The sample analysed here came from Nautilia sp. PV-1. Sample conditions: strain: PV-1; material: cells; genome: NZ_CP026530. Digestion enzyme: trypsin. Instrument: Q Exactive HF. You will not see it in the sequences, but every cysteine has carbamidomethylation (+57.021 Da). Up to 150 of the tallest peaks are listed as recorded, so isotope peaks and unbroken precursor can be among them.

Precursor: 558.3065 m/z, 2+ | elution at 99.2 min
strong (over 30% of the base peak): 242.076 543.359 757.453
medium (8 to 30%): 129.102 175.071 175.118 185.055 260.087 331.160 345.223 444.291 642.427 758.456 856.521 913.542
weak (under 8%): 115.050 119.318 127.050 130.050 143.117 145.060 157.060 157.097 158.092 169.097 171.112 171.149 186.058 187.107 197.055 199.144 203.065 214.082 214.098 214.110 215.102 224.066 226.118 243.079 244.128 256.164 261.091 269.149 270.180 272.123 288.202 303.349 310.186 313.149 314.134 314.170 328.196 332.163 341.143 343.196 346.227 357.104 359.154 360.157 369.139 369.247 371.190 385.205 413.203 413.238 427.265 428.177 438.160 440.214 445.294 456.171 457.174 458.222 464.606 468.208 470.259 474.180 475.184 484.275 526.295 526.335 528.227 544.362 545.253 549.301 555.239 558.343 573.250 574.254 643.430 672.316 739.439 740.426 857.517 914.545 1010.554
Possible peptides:
#1 DSGVDVVVGLR: 99%
PTMs: none; Precursor error: +0.2 ppm; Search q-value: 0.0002
Annotation: int. SG-H2O 127.05; int. GV-CO 129.10; int. GL-CO 143.12; int. SG 145.06; int. GV 157.10; y1-NH3 158.09; int. GL 171.11; int. VV-CO 171.15; a2 175.07; y1 175.12; b2-H2O 185.06; b2-H2O isotope 186.06; int. VD-CO 187.11; int. VV 199.14; b2 203.07; int. VD 215.10; int. SGV-H2O 226.12; b3-H2O 242.08; b3-H2O isotope 243.08; int. SGV 244.13; int. VVG 256.16; b3 260.09; b3 isotope 261.09; int. VGL 270.18; int. GVD 272.12; y2 288.20; int. VDV 314.17; y3-NH3 328.20; a4 331.16; a4 isotope 332.16; b4-H2O 341.14; y3 345.22; y3 isotope 346.23; b4 359.15; b4 isotope 360.16; int. VVGL 369.25; int. GVDV 371.19; int. VDVV 413.24; y4-NH3 427.27; y4 444.29; y4 isotope 445.29; b5-H2O 456.17; b5-H2O isotope 457.17; b5 474.18; b5 isotope 475.18; y5-NH3 526.34; y5 543.36; y5 isotope 544.36; a6 545.25; p-H2O++ 549.30; b6-H2O 555.24; b6 573.25; b6 isotope 574.25; y6 642.43; y6 isotope 643.43; b7 672.32; y7-H2O 739.44; y7-NH3 740.43; y7 757.45; y7 isotope 758.46; y8 856.52; y9 913.54; y9 isotope 914.55